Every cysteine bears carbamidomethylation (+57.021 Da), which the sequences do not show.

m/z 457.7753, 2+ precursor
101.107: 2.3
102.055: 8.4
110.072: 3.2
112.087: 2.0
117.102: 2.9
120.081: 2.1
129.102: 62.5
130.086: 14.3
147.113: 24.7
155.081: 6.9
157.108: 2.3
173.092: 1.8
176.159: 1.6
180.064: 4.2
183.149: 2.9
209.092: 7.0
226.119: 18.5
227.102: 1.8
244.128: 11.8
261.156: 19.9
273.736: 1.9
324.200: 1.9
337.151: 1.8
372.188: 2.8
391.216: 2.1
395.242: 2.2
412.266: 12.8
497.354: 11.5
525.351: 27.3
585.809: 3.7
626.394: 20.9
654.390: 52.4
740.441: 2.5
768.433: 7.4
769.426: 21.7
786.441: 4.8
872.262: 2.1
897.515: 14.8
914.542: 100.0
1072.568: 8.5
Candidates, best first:
- RIAALENK | 0.98
Elemental formula: C39H71N13O12 | Theoretical neutral mass: 913.5345 Da | Mass error: +1.7 ppm | Intensity explained: 77% | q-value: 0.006 | Precursor neutral mass: 913.536 Da | Residues whose order the peaks leave open: R1-A4
Peaks accounted for: 101.107 = immonium K, 102.055 = immonium E, 112.087 = immonium R-17, 129.102 = y1-18, 130.086 = y1-17, 147.113 = y1, 244.128 = y2-17, 261.156 = y2, 324.200 = b3-17, 372.188 = y3-18, 395.242 = b4-17, 412.266 = b4, 497.354 = a5, 525.351 = b5, 626.394 = a6, 654.390 = b6, 740.441 = y7-18, 768.433 = b7, 914.542 = precursor

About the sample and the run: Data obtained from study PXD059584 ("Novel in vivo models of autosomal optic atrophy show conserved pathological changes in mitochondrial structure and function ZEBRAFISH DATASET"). The sample was sourced from Danio rerio. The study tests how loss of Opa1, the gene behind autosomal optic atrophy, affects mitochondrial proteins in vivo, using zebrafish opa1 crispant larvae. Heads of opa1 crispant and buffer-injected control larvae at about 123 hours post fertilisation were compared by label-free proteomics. Sample conditions: material: larval heads. The digesting enzyme was trypsin. Run on Q Exactive. Note that fragments of known charge are reported as if singly charged.